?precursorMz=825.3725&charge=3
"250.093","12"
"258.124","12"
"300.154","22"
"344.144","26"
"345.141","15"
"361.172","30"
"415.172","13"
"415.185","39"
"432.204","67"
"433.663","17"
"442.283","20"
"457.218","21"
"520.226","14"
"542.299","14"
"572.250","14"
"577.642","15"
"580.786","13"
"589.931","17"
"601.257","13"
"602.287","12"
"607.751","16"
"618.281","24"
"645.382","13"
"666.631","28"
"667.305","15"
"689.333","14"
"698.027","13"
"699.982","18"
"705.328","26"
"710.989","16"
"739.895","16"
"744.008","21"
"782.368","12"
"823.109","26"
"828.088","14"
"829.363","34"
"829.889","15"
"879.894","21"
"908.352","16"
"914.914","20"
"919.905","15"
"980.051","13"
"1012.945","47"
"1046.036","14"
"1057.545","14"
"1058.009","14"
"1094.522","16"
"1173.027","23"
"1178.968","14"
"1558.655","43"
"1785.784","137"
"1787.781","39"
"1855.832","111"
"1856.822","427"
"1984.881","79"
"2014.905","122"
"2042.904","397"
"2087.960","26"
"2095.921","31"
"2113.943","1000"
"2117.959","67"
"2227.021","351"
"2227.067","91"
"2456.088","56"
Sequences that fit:
1) YEDHDAYGAHTLGQVGAAWALND (80%)
Neutral mass: 2473.096 Da
Annotation: 258.124 -> internal AW, 344.144 -> y3-NH3, 361.172 -> y3, 415.185 -> y4-NH3, 432.204 -> y4, 601.257 -> y5-NH3, 829.363 -> b15++, 919.905 -> b18-H2O++, 1012.945 -> b19-H2O++, 1558.655 -> b14, 1785.784 -> b17, 1856.822 -> b18, 2014.905 -> a19, 2042.904 -> b19, 2095.921 -> b20-H2O, 2113.943 -> b20, 2227.021 -> b21

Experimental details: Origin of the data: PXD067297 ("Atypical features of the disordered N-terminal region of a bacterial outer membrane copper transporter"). The origin of the sample is Caulobacter vibrioides NA1000. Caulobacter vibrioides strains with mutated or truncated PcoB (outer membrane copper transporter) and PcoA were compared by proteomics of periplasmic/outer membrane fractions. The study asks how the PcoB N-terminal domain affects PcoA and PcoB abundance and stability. Sample conditions: strain: NA1000; medium: PYE. Digestion: trypsin. Spectra were acquired on timsTOF Pro.